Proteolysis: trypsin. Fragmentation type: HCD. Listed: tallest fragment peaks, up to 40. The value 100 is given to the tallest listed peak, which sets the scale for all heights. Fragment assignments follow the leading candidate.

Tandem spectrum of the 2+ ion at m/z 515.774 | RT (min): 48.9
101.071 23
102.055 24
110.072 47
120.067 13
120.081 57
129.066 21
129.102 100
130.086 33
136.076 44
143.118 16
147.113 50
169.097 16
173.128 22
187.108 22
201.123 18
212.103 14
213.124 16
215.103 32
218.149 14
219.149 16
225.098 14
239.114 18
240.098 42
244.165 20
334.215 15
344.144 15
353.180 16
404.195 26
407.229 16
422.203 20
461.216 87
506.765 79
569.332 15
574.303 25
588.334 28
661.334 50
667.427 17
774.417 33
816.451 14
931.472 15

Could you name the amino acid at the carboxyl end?
Residue: lysine (K).

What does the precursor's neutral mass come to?
1029.533 Da = 2 × (m/z − 1.00728).

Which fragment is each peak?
{"y1": 147.113, "y3": 404.195, "y4": 461.216, "y5": 574.303, "y6": 661.334, "y7": 774.417, "y1-18": 129.102, "y1-17": 130.086, "b2-18": 239.114, "b2-17": 240.098, "b3-17": 353.180, "a1": 101.071, "parent-18^2": 506.765, "internal-LS-28": 173.128, "internal-LS": 201.123}

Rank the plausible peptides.
* QQLSIGPC(cam)K (0.90)

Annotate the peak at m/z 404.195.
Ion: y3. m/z: 404.195. Corresponds to the last 3 residues (PCK), charge 1+.

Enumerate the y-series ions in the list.
y1, y3, y4, y5, y6 and y7.

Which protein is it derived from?
Arf-GAP with GTPase, ANK repeat and PH domain-containing protein 1 (AGAP1, Q9UPQ3), residues 236 to 244.